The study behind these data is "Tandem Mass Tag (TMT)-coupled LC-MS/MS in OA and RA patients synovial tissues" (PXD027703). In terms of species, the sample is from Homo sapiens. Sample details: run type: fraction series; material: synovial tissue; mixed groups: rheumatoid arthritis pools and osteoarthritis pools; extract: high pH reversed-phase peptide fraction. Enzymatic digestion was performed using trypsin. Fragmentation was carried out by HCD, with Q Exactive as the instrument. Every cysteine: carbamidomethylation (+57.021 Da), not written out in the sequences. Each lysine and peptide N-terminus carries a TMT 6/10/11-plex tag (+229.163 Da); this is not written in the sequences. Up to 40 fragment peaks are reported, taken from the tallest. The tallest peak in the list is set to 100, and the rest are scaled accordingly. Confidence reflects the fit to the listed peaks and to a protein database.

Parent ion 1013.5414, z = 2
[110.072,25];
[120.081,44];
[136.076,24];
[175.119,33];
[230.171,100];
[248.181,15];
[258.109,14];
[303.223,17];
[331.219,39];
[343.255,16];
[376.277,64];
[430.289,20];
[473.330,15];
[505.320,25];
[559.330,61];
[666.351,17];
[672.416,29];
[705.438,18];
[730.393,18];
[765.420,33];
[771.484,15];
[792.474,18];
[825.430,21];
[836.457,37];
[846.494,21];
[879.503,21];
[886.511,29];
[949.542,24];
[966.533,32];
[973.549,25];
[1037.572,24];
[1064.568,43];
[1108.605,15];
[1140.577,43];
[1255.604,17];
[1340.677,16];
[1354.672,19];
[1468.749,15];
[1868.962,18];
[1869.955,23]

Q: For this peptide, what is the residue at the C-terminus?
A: Arginine, i.e. R.

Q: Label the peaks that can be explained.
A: y1 +R = 175.12, y7 = 825.43, y10 +SVE = 1140.58, y11 +D = 1255.60, y12 +V = 1354.67, b1 +T = 331.22, b2 +V = 430.29, b3 +E = 559.33, b4 +I = 672.42, b5 +V = 771.48, b6 +D = 886.51, b7 +S = 973.55, a1 = 303.22, Imm-Y = 136.08, whole tag = 230.17

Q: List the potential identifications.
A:
#1 TVEIVDSVEAYATMLR [99%]

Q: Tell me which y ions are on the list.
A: y1, y7, y10, y11 and y12.

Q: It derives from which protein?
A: Phosphoglucomutase-1 (PGM1, P36871), residues 185 to 200.